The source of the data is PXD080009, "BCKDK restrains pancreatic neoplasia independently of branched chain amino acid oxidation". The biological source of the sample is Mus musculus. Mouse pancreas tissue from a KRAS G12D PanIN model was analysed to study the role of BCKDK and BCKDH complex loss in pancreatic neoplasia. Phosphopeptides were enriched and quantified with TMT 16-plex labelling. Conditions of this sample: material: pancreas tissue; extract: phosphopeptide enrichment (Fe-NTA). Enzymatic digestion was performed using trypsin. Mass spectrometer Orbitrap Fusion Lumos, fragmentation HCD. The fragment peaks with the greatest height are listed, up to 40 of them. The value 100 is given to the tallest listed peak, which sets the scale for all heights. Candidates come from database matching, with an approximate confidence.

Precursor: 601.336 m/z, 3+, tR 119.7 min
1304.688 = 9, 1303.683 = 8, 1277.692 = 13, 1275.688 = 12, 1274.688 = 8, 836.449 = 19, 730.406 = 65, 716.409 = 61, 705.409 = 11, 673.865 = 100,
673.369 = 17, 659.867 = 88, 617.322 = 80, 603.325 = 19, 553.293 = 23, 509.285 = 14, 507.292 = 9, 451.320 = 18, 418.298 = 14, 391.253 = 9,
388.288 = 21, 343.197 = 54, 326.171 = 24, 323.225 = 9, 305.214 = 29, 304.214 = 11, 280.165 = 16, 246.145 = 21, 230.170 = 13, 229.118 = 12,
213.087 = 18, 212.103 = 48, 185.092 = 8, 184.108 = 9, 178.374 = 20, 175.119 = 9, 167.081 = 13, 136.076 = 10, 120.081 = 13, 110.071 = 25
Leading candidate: [TMTpro]-LSAEERDQLLPNL
ID confidence: 99%
PTMs: a TMTpro tag on the N-terminus | Intensity explained: 50% | Cleavages seen: 7 of 12 | Taxon: Mus musculus | Order not shown by the fragments: S2-E4, E5-D7, N12-L13
Peak assignments: int PN-CO (184.108); int PN (212.103); y2-NH3 (229.118); y2 (246.145); intact tag (305.214); y3-NH3 (326.171); y3 (343.197); b1 (418.298); b7 2+ (553.293); b8 2+ (617.322); b9 2+ (673.865); b4 (705.409); b10 2+ (730.406)